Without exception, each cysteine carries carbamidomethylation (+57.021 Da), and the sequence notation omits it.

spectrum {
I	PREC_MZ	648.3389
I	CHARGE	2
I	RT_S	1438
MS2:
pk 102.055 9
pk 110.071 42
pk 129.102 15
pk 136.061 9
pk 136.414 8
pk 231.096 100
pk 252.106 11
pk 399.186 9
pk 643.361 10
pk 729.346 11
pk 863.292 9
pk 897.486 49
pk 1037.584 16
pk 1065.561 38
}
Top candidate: TEEYQSVRRK
Est. probability: 0.60
Runners-up: anything else, 0.40
Measured neutral mass: 1294.663 Da
Annotation: y8 (1065.561) | b2 (231.096) | y1-18 (129.102) | E immonium (102.055)

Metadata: The sample originates from Vibrio cholerae O1 biovar El Tor str. N16961. Co-immunoprecipitation proteomics to identify proteins binding the small protein VcdP in Vibrio cholerae. Wild-type cells carrying an empty vector control or a SPA-tagged VcdP over-expression plasmid were pulled down with anti-FLAG antibody, in three replicates each. The sample: material: cell lysate immunoprecipitate; genotype: wild type with empty vector control; treatment: anti-FLAG pull-down; medium: LB; time: mid-log phase. Proteins were digested with trypsin. Fragmentation by HCD; spectra measured on Q Exactive Plus.